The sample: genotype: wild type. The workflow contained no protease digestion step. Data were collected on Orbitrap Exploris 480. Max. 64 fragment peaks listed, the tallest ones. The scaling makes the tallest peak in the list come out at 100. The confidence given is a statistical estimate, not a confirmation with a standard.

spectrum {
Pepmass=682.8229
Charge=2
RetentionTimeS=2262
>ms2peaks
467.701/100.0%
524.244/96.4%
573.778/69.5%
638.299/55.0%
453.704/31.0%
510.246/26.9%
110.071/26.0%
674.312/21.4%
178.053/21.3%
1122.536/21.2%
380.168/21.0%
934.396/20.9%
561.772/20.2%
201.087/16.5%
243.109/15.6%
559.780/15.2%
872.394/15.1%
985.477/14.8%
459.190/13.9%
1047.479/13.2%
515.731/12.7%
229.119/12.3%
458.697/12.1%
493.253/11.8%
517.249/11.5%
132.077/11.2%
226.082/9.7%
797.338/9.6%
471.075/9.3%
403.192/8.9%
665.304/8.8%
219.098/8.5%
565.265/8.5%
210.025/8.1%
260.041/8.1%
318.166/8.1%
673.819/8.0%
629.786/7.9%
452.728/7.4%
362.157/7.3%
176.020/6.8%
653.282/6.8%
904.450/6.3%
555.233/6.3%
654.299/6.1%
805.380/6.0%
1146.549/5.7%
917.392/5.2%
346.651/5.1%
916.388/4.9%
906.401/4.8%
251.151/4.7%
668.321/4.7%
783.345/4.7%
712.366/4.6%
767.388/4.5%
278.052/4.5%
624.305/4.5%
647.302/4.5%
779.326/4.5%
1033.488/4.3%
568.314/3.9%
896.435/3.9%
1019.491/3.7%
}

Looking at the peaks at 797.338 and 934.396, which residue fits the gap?
Delta = 137.058; match: histidine (H) (residue mass 137.059).

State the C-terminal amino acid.
Alanine, i.e. A.

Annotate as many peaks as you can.
| m/z | ion |
|---|---|
| 467.701 | b8^2 |
| 524.244 | b9^2 |
| 573.778 | b10^2 |
| 638.299 | b11^2 |
| 110.071 | imm. H |
| 674.312 | precursor-NH3^2 |
| 1122.536 | y10 |
| 380.168 | b3 |
| 934.396 | b8 |
| 561.772 | y10^2 |
| 201.087 | y2-H2O |
| 243.109 | b2 |
| 872.394 | y8 |
| 985.477 | y9 |
| 459.190 | b8-NH3^2 |
| 1047.479 | b9 |
| 515.731 | b9-NH3^2 |
| 229.119 | int. VE |
| 458.697 | b8-H2O^2 |
| 493.253 | b4 |
| 226.082 | b2-NH3 |
| 797.338 | b7 |
| 219.098 | y2 |
| 565.265 | b10-NH3^2 |
| 318.166 | y3 |
| 673.819 | precursor-H2O^2 |
| 629.786 | b11-NH3^2 |
| 362.157 | b3-H2O |
| 653.282 | b5 |
| 1146.549 | b10 |
| 917.392 | b8-H2O 13C |
| 346.651 | b6-H2O^2 |
| 916.388 | b8-H2O |
| 906.401 | a8 |
| 251.151 | int. HL |
| 712.366 | y7 |
| 779.326 | b7-H2O |
| 568.314 | y5 |
| 1019.491 | a9 |

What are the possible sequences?
NQHLC(cam)GSHLVEA (prob. 0.99)

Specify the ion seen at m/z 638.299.
At m/z 638.299 the ion is b11^2, which denotes the first 11 residues (NQHLCGSHLVE), charge 2+.

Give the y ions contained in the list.
y2, y3, y5, y7, y8, y9 and y10.

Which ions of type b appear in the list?
b2, b3, b4, b5, b7, b8, b9, b10 and b11.

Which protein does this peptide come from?
Insulin, isoform 2 (INS-IGF2, F8WCM5), residues 27 to 38 (shared; other genes: 1).